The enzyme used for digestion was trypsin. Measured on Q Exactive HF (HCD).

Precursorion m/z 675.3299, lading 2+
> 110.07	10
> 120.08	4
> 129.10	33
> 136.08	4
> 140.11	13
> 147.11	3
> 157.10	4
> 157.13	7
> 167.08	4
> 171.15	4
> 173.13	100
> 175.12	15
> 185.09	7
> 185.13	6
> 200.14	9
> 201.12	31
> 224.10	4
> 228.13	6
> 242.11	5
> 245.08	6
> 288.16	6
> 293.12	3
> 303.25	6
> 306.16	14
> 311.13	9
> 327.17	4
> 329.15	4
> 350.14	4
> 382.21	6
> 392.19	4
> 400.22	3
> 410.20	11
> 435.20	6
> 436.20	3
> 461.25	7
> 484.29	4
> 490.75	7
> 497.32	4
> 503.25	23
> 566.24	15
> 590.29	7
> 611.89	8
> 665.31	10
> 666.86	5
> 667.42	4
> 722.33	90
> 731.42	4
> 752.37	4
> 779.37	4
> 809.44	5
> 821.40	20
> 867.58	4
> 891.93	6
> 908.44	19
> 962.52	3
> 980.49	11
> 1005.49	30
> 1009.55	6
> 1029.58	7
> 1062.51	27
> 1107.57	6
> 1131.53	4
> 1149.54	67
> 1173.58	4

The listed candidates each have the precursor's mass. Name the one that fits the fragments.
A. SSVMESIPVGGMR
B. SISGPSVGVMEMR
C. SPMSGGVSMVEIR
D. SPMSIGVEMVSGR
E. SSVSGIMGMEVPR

B; SISGPSVGVMEMR. Compare the matched b and y ions: 2 for A, 14 for B, 2 for C, 2 for D and 2 for E.

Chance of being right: 99%
Labelled peaks: 129.10: int VG-CO, 157.10: int VG, 167.08: int PS-H2O, 173.13: a2, 175.12: y1, 185.09: int PS, 201.12: b2, 224.10: int SGP-H2O, 242.11: int SGP, 288.16: b3, 306.16: y2, 327.17: b4-H2O, 329.15: int SGPS, 435.20: y3, 503.25: y9(2+), 566.24: y4, 665.31: y5, 722.33: y6, 821.40: y7, 908.44: y8, 1005.49: y9, 1062.51: y10, 1131.53: y11-H2O, 1149.54: y11